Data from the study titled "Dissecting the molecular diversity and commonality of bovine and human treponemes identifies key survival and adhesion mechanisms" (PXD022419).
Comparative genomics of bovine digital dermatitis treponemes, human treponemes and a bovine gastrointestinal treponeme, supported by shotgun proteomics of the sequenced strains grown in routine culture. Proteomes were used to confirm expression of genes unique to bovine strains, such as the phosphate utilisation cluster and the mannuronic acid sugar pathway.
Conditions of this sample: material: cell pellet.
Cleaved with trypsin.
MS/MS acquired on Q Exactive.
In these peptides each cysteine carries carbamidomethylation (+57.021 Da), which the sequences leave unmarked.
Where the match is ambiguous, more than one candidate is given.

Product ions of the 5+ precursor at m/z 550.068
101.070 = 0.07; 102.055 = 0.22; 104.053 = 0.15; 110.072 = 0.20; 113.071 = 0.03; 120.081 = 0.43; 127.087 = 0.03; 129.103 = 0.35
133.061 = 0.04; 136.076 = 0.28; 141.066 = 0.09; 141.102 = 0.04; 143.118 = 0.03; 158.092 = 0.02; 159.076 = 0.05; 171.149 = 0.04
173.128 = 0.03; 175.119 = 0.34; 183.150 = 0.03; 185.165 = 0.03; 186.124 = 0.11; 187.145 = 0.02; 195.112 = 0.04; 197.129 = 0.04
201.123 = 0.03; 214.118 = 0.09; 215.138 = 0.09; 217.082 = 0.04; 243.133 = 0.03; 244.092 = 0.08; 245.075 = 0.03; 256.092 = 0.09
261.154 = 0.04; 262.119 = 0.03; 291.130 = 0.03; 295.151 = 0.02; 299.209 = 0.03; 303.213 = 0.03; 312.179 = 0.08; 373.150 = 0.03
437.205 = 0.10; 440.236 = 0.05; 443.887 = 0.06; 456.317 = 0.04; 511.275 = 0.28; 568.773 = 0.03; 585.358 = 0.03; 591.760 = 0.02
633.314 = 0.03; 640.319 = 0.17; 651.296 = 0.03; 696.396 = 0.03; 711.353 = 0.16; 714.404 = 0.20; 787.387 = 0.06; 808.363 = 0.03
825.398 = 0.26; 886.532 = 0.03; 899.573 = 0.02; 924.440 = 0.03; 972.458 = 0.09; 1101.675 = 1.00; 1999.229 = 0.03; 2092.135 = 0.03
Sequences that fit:
- NVVTFNMDEYVGLKPDHPQSYHR: probable, 90%
PTMs: none; Calculated mass: 2745.2969 Da; Explained intensity: 35%; Bond coverage: 6 of 22; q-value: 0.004; Source protein: Glucosamine-6-phosphate deaminase (nagB, A0A0B7GPS1); Location: 65-87; Observed mass: 2745.304 Da; Order not shown by the fragments: N1-V2, V3-K14, P15-D16, P18-Y21
Peak annotations:
ion	m/z
y1	175.119
y2	312.179
y6	787.387
y7	924.440
y9^2	568.773
b2	214.118
y1-NH3	158.092
y2-NH3	295.151
a2	186.124
internal GLK	299.209
imm(Q)	101.070
imm(E)	102.055
imm(M)	104.053
imm(H)	110.072
imm(F)	120.081
imm(Y)	136.076
Another precursor seems to contribute: KTLLEEIGTDQFNAEAQHR/4 at m/z 550.78, with y3 440.236, b4 456.317, y4 511.275, b5 585.358, y5 640.319, y6 711.353, b6 714.404, y7 825.398